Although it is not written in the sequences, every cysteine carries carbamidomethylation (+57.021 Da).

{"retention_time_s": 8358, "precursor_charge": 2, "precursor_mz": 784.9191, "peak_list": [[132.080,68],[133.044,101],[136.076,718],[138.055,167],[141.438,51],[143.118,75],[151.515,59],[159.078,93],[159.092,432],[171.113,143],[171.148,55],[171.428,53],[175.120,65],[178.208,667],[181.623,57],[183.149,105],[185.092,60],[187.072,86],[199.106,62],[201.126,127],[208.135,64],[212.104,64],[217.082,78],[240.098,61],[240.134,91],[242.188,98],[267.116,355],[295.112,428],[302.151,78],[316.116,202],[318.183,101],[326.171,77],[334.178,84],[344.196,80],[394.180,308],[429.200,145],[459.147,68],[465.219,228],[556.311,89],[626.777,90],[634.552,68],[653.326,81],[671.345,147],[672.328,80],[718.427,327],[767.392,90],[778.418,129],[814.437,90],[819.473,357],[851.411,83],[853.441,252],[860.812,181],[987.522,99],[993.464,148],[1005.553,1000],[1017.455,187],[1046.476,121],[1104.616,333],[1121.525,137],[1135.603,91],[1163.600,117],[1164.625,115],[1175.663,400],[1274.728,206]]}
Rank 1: MYVAVWTPYGIIR
Match probability: 99%
Modified residues: none; Error: +1.0 ppm; Intensity explained: 51%; Bonds covered: 7 of 12; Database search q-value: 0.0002
Annotation:
y(1)+ +R	175.120
y(6)+	718.427
y(7)+ +T	819.473
y(8)+ +W	1005.553
y(9)+ +V	1104.616
y(10)+ +A	1175.663
y(11)+ +V	1274.728
b(2)+ +MY	295.112
b(3)+ +V	394.180
b(4)+ +A	465.219
b(7)+ +VWT	851.411
a(2)+	267.116
internal-VA-CO	143.118
internal-VA	171.113
internal-YVA	334.178
imm Y	136.076
imm W	159.092

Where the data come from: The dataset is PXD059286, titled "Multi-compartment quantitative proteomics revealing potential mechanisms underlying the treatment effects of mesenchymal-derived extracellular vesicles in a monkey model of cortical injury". Biological source: Macaca mulatta. Proteins were proteolysed with trypsin. Instrument = Orbitrap Fusion Lumos; fragmentation = HCD.